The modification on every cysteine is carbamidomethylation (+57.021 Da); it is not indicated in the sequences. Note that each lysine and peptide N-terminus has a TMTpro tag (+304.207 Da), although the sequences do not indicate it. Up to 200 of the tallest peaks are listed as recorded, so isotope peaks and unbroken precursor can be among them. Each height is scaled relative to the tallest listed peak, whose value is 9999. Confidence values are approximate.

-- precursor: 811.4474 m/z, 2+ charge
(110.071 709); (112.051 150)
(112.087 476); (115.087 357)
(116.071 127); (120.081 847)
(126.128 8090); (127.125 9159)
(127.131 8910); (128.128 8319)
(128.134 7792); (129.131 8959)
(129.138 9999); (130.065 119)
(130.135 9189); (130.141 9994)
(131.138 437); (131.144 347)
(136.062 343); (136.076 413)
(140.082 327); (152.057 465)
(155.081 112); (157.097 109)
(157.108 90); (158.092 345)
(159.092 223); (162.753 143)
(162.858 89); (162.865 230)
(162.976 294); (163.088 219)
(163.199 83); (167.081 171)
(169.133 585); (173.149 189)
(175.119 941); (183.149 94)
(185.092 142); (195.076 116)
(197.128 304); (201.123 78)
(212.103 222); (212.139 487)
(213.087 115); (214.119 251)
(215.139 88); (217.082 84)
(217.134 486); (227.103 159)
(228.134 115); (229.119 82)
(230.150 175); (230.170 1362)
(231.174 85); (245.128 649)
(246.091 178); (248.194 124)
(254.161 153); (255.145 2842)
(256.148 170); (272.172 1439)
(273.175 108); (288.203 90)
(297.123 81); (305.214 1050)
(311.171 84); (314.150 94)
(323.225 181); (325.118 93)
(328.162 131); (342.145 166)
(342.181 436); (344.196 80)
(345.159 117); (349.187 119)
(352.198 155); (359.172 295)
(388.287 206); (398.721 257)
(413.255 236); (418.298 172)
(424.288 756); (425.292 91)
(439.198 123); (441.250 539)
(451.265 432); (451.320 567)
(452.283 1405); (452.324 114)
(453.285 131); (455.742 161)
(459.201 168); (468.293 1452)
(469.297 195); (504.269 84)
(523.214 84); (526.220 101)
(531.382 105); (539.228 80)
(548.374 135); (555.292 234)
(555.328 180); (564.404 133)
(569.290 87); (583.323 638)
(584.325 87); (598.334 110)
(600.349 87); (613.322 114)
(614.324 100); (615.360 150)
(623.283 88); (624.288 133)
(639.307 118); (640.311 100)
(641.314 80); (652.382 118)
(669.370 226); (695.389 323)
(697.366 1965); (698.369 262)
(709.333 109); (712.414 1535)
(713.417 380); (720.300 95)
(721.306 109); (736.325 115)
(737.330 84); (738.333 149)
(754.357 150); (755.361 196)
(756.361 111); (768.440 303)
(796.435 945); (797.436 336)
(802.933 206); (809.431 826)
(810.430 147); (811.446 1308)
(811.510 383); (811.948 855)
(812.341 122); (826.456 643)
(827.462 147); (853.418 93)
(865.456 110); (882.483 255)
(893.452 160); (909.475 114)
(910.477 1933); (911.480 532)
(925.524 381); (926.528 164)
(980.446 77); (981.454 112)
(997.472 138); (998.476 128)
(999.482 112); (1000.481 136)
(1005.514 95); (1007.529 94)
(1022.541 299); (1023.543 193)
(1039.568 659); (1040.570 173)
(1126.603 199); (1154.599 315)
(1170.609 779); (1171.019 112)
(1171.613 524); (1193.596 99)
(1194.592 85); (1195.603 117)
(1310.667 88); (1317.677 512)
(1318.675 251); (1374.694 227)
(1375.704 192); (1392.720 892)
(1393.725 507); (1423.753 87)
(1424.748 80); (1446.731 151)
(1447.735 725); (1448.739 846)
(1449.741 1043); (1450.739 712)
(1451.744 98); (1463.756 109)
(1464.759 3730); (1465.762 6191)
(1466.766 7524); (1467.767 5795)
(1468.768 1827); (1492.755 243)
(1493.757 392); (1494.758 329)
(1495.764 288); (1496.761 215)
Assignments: 175.119 (y1 +R), 272.172 (y2 +P), 468.293 (y4 +PV), 615.360 (y5 +F), 712.414 (y6 +P), 826.456 (y7 +N), 925.524 (y8 +V), 1039.568 (y9 +N), 1170.609 (y10 +M), 452.283 (b1 +F), 583.323 (b2 +M), 697.366 (b3 +N), 796.435 (b4 +V), 910.477 (b5 +N), 1007.529 (b6 +P), 1154.599 (b7 +F), 157.108 (y1-18), 158.092 (y1-17), 254.161 (y2-18), 255.145 (y2-17), 451.265 (y4-17), 598.334 (y5-17), 695.389 (y6-17), 809.431 (y7-17), 1022.541 (y9-17), 893.452 (b5-17), 424.288 (a1), 555.328 (a2), 669.370 (a3), 768.440 (a4), 882.483 (a5), 1126.603 (a7), 802.933 (precursor-17^2+), 811.446 (precursor^2+), 311.171 (int(VNP)), 328.162 (int(NVN)), 342.181 (int(PFP)), 344.196 (int(FPV)), 345.159 (int(MNV)), 359.172 (int(NPF)), 441.250 (int(PFPV)), 459.201 (int(MNVN)), 112.087 (imm R-17), 120.081 (imm F), 305.214 (cleaved tag), 126.128 (tag reporter), 127.125 (tag reporter), 127.131 (tag reporter), 128.128 (tag reporter), 128.134 (tag reporter), 129.131 (tag reporter), 129.138 (tag reporter), 130.135 (tag reporter), 130.141 (tag reporter), 131.138 (tag reporter), 131.144 (tag reporter), 256.148 (y2-17 isotope), 273.175 (y2 isotope), 425.292 (a1 isotope), 453.285 (b1 isotope), 469.297 (y4 isotope), 584.325 (b2 isotope), 698.369 (b3 isotope), 713.417 (y6 isotope), 797.436 (b4 isotope), 810.430 (y7-17 isotope), 811.948 (precursor^2+ isotope), 827.462 (y7 isotope), 911.480 (b5 isotope), 926.528 (y8 isotope), 1023.543 (y9-17 isotope), 1040.570 (y9 isotope), 1171.613 (y10 isotope)
Ranked matches:
1. FMNVNPFPVPR, probability 0.99
Modifications: only the fixed ones
Elemental formula: C70[13C]7H117N17[15N]2O17S
Intensity explained: 69%
Precursor neutral mass: 1620.880 Da
Residues whose order the peaks leave open: P8-V9

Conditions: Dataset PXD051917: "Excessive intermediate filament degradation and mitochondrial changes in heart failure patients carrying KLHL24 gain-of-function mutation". organism=Homo sapiens. Cleavage enzyme: trypsin. Spectra were acquired by HCD fragmentation; the instrument was Orbitrap Exploris 480.